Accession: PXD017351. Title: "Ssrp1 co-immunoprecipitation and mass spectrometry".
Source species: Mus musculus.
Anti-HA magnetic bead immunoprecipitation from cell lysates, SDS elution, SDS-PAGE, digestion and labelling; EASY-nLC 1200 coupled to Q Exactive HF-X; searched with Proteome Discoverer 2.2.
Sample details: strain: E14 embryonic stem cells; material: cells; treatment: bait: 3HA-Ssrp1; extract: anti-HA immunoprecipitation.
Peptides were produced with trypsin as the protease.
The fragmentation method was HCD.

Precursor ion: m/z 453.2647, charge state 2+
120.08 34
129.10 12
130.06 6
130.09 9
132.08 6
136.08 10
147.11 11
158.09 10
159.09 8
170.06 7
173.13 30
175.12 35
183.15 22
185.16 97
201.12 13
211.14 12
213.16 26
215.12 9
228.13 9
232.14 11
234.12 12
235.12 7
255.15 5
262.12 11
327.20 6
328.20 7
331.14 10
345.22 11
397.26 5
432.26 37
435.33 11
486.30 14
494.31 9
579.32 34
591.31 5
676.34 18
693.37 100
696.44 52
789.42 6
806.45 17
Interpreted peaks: 120.08 = imm F, 158.09 = y1-NH3, 173.13 = int. SL-CO, 175.12 = y1, 185.16 = a2, 201.12 = int. SL, 213.16 = b2, 215.12 = y2-NH3, 228.13 = int. LN, 232.14 = y2, 234.12 = int. NF-CO, 262.12 = int. NF, 327.20 = b3, 328.20 = y3-NH3, 345.22 = y3, 432.26 = y4, 579.32 = y5, 676.34 = y6-NH3, 693.37 = y6, 789.42 = y7-NH3, 806.45 = y7
ID: VLNFSLGR
Reliability: firm
Share of listed intensity explained: 71% | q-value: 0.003 | Protein match: G2/mitotic-specific cyclin-B1 (Ccnb1, P24860) | Protein's organism: Mus musculus | Order not fixed by the main ion series: none